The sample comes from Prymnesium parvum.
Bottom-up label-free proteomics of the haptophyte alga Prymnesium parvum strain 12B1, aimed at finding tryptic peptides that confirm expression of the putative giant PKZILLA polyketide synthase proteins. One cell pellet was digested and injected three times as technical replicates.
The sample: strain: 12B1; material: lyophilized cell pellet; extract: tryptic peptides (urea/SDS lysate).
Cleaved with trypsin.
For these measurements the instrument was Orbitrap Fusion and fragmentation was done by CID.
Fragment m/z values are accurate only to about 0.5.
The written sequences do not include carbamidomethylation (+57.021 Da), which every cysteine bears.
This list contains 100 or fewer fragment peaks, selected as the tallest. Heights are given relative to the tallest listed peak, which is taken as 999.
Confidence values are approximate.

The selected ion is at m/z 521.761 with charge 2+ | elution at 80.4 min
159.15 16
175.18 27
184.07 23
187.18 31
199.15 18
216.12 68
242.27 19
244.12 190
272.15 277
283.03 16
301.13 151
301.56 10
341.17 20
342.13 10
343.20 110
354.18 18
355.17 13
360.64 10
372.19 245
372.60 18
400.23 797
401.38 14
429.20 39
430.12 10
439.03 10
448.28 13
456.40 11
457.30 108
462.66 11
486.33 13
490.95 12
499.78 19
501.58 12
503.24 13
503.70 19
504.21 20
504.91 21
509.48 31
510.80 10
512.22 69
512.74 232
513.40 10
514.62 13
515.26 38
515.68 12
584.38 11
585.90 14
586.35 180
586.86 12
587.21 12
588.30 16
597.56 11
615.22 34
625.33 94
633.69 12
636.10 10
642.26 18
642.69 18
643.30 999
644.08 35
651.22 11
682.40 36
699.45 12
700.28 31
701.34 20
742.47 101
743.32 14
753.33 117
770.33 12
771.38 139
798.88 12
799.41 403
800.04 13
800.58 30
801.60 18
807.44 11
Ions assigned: 175.18 -> y1 | 216.12 -> a2 | 244.12 -> b2 | 272.15 -> y2 | 301.13 -> b3 | 343.20 -> y3 | 372.19 -> a4 | 400.23 -> y4 or b4 | 429.20 -> a5 | 457.30 -> b5 | 512.74 -> prec-H2O++ | 586.35 -> y5 | 615.22 -> a6 | 625.33 -> b6-H2O | 643.30 -> y6 | 682.40 -> b7-H2O | 700.28 -> b7 | 742.47 -> y7 | 743.32 -> y7 isotope | 753.33 -> b8-H2O | 771.38 -> b8 | 799.41 -> y8
First choice: GWGVGWGAPR (99%)
Modified residues: none
Calculated mass: 1041.5144 Da
Matched intensity: 83%
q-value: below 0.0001
Stretches of unproven order: G1-W2, W6-G7